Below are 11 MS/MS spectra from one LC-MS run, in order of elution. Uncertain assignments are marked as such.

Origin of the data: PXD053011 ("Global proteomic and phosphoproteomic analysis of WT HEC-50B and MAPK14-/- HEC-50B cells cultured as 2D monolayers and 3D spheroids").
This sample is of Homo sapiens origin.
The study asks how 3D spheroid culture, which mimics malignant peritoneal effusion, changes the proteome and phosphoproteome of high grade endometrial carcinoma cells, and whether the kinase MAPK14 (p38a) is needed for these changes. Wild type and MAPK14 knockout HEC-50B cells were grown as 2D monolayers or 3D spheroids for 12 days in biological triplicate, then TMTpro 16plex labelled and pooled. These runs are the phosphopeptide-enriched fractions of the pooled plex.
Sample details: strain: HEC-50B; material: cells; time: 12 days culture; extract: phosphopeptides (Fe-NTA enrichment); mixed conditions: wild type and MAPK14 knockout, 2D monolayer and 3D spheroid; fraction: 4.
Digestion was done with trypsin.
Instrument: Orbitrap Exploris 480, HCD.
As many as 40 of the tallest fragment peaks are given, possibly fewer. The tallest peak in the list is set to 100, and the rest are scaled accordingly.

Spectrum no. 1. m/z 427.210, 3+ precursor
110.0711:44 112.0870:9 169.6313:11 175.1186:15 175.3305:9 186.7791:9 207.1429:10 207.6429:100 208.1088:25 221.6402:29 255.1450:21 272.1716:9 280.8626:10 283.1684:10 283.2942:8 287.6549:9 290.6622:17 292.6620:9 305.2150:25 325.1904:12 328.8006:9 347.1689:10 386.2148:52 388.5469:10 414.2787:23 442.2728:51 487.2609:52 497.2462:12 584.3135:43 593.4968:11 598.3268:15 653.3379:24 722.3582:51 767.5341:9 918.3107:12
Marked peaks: y5+ (487.26), y4+ (386.21), b1+ (442.27), imm. H (110.07), y6+ (584.31), b1++ (221.64), whole tag (305.22), y7-H3PO4+ (653.34), a1+ (414.28), y2-NH3+ (255.15), b3-H3PO4+ (598.33), y1+ (175.12), imm. R-NH3 (112.09), y6++ (292.66), y2+ (272.17)
Possible sequences:
  [TMTpro]-HSS[Phospho]PTGGPR [very likely, 95%]
Modified residues: a TMTpro tag on the N-terminus and phosphorylation on S3
Molecular formula: C44[13C]7H84N15[15N]2O19P
Intensity explained: 54%
Bond coverage: 6 of 8

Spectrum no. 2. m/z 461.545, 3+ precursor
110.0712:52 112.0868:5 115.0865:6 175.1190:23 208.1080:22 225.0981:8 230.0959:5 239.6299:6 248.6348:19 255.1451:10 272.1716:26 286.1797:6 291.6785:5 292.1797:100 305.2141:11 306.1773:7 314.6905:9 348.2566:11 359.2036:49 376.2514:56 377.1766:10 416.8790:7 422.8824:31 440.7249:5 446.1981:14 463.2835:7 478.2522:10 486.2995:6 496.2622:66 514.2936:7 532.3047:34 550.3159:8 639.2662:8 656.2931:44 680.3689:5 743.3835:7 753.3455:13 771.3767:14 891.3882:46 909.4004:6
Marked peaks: y4+ (496.26), b1+ (376.25), imm. H (110.07), y3+ (359.20), y5+ (656.29), b3-H3PO4+ (532.30), y2+ (272.17), y1+ (175.12), y4++ (248.63), y6+ (753.35), a1+ (348.26), whole tag (305.21), y6++ (377.18), y4-H2O+ (478.25), y2-NH3+ (255.15), y5-NH3+ (639.27), int(HS) (225.10), b2+ (463.28), y8-H3PO4+ (909.40), y4-H2O++ (239.63), imm. R-NH3 (112.09)
Possible sequences:
  [TMTpro]-ASS[Phospho]PC[Carbamidomethyl]HSPR [near certain, 98%]
Modified residues: a TMTpro tag on the N-terminus, phosphorylation on S3 and carbamidomethylation on C5
Molecular formula: C47[13C]7H89N16[15N]2O20PS
Intensity explained: 60%
Bond coverage: 8 of 8
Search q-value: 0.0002

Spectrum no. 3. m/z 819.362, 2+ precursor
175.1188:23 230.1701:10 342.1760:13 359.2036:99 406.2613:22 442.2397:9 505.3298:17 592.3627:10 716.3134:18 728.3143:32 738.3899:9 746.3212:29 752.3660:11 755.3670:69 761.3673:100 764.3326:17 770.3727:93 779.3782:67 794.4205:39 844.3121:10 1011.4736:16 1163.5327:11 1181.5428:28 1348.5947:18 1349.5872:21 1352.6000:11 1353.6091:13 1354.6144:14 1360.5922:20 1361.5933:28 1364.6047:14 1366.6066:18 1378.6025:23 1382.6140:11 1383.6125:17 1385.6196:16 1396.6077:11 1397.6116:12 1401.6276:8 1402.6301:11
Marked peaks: y3+ (359.20), precursor-H3PO4++ (770.37), b5+ (794.42), y7-H3PO4+ (746.32), b9-H3PO4+ (1181.54), y1+ (175.12), b1+ (406.26), b2+ (505.33), b7+ (1011.47), y3-NH3+ (342.18), b3+ (592.36), y4-H3PO4+ (442.24)
Possible sequences:
  [TMTpro]-TVSSDGC[Carbamidomethyl]ST[Phospho]PSR [very likely, 95%]
Modified residues: a TMTpro tag on the N-terminus, carbamidomethylation on C7 and phosphorylation on T9
Molecular formula: C55[13C]7H106N17[15N]2O28PS
Intensity explained: 39%
Bond coverage: 7 of 11
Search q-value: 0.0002

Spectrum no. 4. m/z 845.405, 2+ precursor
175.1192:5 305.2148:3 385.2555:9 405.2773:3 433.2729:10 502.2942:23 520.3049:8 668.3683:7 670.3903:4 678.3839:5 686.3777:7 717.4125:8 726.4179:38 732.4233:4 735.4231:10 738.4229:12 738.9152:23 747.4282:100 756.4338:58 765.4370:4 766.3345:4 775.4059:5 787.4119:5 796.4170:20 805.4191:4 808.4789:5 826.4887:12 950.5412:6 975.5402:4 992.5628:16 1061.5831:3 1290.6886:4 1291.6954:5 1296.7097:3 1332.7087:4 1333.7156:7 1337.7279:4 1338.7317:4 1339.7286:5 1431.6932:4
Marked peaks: b2-H3PO4+ (502.29), precursor-H3PO4++ (796.42), y9-H3PO4+ (992.56), y7+ (826.49), b1+ (433.27), y3+ (385.26), y7-H2O+ (808.48), y1+ (175.12), b4-H3PO4+ (766.33), a1+ (405.28), whole tag (305.21)
Possible sequences:
  [TMTpro]-QS[Phospho]PS[Phospho]PSTRPIR [toss-up, 45%]
  [TMTpro]-QSPS[Phospho]PS[Phospho]TRPIR [long shot, 20%]
  [TMTpro]-QS[Phospho]PSPS[Phospho]TRPIR [long shot, 15%]
  [TMTpro]-QSPS[Phospho]PST[Phospho]RPIR [long shot, 10%]
The peaks do not settle the modification site.

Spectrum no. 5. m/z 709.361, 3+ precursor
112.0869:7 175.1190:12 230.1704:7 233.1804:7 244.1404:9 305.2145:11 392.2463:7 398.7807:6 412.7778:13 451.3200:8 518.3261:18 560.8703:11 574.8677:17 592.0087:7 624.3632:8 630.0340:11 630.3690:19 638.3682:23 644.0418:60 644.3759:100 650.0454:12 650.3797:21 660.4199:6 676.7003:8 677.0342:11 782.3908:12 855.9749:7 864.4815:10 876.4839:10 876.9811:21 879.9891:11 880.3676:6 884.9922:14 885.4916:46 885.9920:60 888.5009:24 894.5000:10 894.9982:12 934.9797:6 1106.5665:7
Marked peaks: b4++ (518.33), b5++ (574.87), b2++ (412.78), y1+ (175.12), whole tag (305.21), precursor-H3PO4+++ isotope (677.03), y2-H3PO4+ (244.14), precursor-H3PO4+++ (676.70), b1+ (392.25), imm. R-NH3 (112.09), y7-H3PO4+ (880.37)
Possible sequences:
  [TMTpro]-SK[TMTpro]PNLPSES[Phospho]RS[Phospho]R [toss-up, 40%]
  [TMTpro]-SK[TMTpro]PNLPS[Phospho]ESRS[Phospho]R [long shot, 35%]
  [TMTpro]-SK[TMTpro]PNLPS[Phospho]ES[Phospho]RSR [long shot, 15%]
The peaks do not settle the modification site.

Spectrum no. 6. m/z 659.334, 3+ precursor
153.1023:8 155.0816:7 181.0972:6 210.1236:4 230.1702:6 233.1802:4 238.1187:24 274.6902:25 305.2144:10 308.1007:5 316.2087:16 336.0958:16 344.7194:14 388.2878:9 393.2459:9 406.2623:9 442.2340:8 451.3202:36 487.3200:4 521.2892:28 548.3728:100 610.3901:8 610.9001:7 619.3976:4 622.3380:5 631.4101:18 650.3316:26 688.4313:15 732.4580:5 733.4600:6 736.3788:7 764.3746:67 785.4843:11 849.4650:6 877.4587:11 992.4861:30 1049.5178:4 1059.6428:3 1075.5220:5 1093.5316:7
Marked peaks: y2+ (548.37), b4+ (764.37), y1+ (451.32), b6+ (992.49), b2+ (521.29), b3+ (650.33), y2++ (274.69), y3-H3PO4+ (631.41), y3-H3PO4++ (316.21), int(PGT[Phospho]) (336.10), y4-H3PO4+ (688.43), y4-H3PO4++ (344.72), b5+ (877.46), y5-H3PO4+ (785.48), whole tag (305.21), y5-H3PO4++ (393.25), b1+ (406.26), y5++ (442.23), b7+ (1093.53), a4+ (736.38), int(PG) (155.08), a5+ (849.47), a3+ (622.34), b7-H2O+ (1075.52)
Possible sequences:
  [TMTpro]-TDENIDTPGT[Phospho]PK[TMTpro] [near certain, 99%]
Modified residues: a TMTpro tag on the N-terminus, phosphorylation on T10 and a TMTpro tag on K12
Molecular formula: C69[13C]14H137N16[15N]4O32P
Intensity explained: 82%
Bond coverage: 9 of 11
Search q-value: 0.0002

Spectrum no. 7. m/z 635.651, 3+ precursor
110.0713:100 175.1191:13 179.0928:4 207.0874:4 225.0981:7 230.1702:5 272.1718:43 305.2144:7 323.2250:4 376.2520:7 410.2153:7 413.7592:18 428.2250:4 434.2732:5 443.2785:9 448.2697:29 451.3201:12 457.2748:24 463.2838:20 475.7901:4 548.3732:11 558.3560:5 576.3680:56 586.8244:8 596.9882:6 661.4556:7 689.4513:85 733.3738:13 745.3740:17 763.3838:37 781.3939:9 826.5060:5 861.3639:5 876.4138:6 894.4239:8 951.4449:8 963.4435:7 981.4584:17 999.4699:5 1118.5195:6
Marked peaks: imm. H (110.07), b4+ (689.45), b3+ (576.37), y2+ (272.17), y7-H3PO4+ (763.38), b6-H2O++ (448.27), b6++ (457.27), b2+ (463.28), b5++ (413.76), y9-H3PO4+ (981.46), y1+ (175.12), a3+ (548.37), y8-H3PO4+ (894.42), int(HS) (225.10), a4+ (661.46), b1+ (376.25), whole tag (305.21), y10-H3PO4+ (1118.52), b3-H2O+ (558.36), b5+ (826.51), y7+ (861.36), y4-H3PO4+ (428.23), int(HS-H2O) (207.09)
Possible sequences:
  [TMTpro]-ASLLHSMPTHSS[Phospho]PR [very likely, 85%]
  [TMTpro]-ASLLHSMPTHS[Phospho]SPR [long shot, 10%]
The peaks do not settle the modification site.
Modified residues: a TMTpro tag on the N-terminus and phosphorylation on S12
Molecular formula: C72[13C]7H131N22[15N]2O26PS
Intensity explained: 80%
Bond coverage: 9 of 13

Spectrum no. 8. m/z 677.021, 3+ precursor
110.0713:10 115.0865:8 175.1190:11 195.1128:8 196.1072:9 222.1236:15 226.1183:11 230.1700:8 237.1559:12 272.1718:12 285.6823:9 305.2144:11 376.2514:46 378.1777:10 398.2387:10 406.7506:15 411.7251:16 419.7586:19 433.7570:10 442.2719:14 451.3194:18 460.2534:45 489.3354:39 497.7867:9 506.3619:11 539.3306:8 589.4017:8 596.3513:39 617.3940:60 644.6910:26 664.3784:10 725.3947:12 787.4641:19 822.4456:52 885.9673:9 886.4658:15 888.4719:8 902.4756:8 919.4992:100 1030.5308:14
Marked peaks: y9+ (919.50), b3+ (617.39), y8+ (822.45), b1+ (376.25), y9++ (460.25), b2+ (489.34), y6+ (596.35), b5-H3PO4+ (787.46), y8++ (411.73), y10-NH3+ (1030.53), y7+ (725.39), y2+ (272.17), whole tag (305.21), int(PQ) (226.12), y1+ (175.12), int(PP) (195.11), y5+ (539.33), y9-NH3+ (902.48), a3+ (589.40)
Possible sequences:
  [TMTpro]-ALQTS[Phospho]PQPPEGPGLPR [likely, 80%]
  [TMTpro]-ALQT[Phospho]SPQPPEGPGLPR [long shot, 20%]
The peaks do not settle the modification site.

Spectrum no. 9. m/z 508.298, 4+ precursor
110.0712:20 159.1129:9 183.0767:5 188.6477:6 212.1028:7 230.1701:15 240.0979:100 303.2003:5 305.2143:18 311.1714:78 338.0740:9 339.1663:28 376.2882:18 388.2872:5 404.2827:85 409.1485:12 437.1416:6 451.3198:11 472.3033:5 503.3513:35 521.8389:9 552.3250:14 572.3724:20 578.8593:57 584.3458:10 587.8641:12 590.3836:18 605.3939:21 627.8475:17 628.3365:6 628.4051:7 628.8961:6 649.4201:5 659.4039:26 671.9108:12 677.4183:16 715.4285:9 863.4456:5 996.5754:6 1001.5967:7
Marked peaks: b1+ (404.28), y8-H3PO4++ (578.86), b2+ (503.35), b4-H2O+ (659.40), y3+ (605.39), b3-H2O+ (572.37), b3+ (590.38), whole tag (305.21), a1+ (376.29), y8++ (627.85), b4+ (677.42), y10-H3PO4++ (671.91), y1+ (451.32), y11-H3PO4++ (715.43), y7-H3PO4++ (521.84), y6-H3PO4++ (472.30), y3++ (303.20), a4+ (649.42)
Possible sequences:
  [TMTpro]-VVSSVNVRLS[Phospho]PGK[TMTpro] [near certain, 99%]
Modified residues: a TMTpro tag on the N-terminus, phosphorylation on S10 and a TMTpro tag on K13
Molecular formula: C74[13C]14H155N20[15N]4O27P
Intensity explained: 51%
Bond coverage: 7 of 12
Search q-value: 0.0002

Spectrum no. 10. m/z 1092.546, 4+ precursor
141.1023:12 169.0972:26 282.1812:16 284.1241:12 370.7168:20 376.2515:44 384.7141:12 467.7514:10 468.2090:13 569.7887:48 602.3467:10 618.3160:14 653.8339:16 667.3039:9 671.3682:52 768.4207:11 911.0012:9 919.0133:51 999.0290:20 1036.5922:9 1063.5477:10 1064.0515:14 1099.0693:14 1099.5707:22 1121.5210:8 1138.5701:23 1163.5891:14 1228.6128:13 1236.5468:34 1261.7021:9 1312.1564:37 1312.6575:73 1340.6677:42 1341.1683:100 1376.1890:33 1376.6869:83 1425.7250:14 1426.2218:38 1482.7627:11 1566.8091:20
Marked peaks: y25++ isotope (1341.17), y26++ isotope (1376.69), y24++ isotope (1312.66), b4-H3PO4+ (671.37), y17++ (919.01), b1+ (376.25), y25++ (1340.67), y27++ isotope (1426.22), y24++ (1312.16), b9+ (1236.55), y26++ (1376.19), int(PA) (169.10), b9-H3PO4+ (1138.57), y20++ isotope (1099.57), y18++ (999.03), int(PAL) (282.18), y27++ (1425.73), y21++ (1163.59), y20++ (1099.07), y19++ isotope (1064.05), int(PPSAD) (468.21), int(PA-CO) (141.10), int(ADP) (284.12), b5-H3PO4+ (768.42), b3+ (602.35), y19++ (1063.55), y10+ (1036.59), y12+ (1261.70), b8+ (1121.52)
Possible sequences:
  [TMTpro]-APES[Phospho]PPSADPALVAGPAEEAEC[Carbamidomethyl]PPPRQPQPAQNVLAAPR [very likely, 90%]
Modified residues: a TMTpro tag on the N-terminus, phosphorylation on S4 and carbamidomethylation on C22
Molecular formula: C180[13C]7H298N51[15N]2O63PS
Intensity explained: 82%
Bond coverage: 15 of 38

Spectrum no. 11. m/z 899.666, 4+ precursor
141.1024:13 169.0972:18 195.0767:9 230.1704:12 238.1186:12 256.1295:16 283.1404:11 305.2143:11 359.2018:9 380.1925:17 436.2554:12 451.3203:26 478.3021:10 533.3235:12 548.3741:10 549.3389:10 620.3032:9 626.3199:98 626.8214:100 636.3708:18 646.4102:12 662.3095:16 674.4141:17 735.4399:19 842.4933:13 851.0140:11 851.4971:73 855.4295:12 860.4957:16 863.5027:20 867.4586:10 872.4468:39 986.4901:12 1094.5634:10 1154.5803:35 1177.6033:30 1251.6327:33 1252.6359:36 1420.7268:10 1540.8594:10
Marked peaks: y12++ isotope (626.82), y12++ (626.32), y8+ (872.45), y12+ isotope (1252.64), y11+ (1154.58), y12+ (1251.63), b8-H3PO4+ (1177.60), b5+ (863.50), b4+ (735.44), b3+ (636.37), int(PA) (169.10), int(PPAN) (380.19), int(SPA) (256.13), y6+ (662.31), int(PA-CO) (141.10), int(SPA-H2O) (238.12), b1+ (436.26), y9+ (986.49), int(PAN) (283.14), whole tag (305.21), b2+ (549.34), b7+ (1094.56), y3+ (359.20)
Possible sequences:
  [TMTpro]-MLSVQC[Carbamidomethyl]AT[Phospho]PS[Phospho]PPTSPASPAPPANPLSSESPR [long shot, 15%]
  [TMTpro]-MLSVQC[Carbamidomethyl]AT[Phospho]PSPPTSPAS[Phospho]PAPPANPLSSESPR [long shot, 15%]
  [TMTpro]-MLSVQC[Carbamidomethyl]AT[Phospho]PSPPTS[Phospho]PASPAPPANPLSSESPR [long shot, 15%]
  [TMTpro]-MLSVQC[Carbamidomethyl]ATPS[Phospho]PPTSPAS[Phospho]PAPPANPLSSESPR [long shot, 15%]
The peaks do not settle the modification site.